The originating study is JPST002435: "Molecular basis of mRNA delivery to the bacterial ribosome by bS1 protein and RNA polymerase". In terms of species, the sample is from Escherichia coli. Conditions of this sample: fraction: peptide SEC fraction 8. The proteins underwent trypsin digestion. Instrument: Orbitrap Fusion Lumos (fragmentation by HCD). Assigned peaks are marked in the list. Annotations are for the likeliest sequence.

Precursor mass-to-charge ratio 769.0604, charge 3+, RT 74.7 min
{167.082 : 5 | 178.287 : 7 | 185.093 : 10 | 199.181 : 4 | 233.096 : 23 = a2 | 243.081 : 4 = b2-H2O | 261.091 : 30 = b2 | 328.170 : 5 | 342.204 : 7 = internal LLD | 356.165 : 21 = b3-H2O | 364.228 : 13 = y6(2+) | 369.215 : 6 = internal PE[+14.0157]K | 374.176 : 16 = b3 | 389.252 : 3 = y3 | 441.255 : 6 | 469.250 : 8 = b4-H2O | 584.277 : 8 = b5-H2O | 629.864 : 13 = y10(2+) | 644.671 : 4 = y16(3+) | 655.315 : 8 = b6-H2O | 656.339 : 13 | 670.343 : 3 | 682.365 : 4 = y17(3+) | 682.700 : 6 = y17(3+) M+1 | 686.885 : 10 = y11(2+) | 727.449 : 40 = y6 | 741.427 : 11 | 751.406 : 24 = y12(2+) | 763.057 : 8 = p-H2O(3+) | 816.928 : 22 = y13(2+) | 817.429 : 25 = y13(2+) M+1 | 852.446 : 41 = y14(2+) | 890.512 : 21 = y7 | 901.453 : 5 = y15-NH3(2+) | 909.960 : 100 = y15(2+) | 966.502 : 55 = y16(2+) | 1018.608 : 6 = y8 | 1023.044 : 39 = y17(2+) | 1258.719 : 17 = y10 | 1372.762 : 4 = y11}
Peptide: EMLLDAMENPE[+14.0157]KYPQLTIR
Match confidence: probable
Formula: C101H165N25O32S2 | Error: +4.3 ppm | Intensity explained: 90% | Bonds covered: 12 of 18 | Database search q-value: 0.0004 | Stretches of unproven order: E1-M2, P10-E11, P14-L16, T17-R19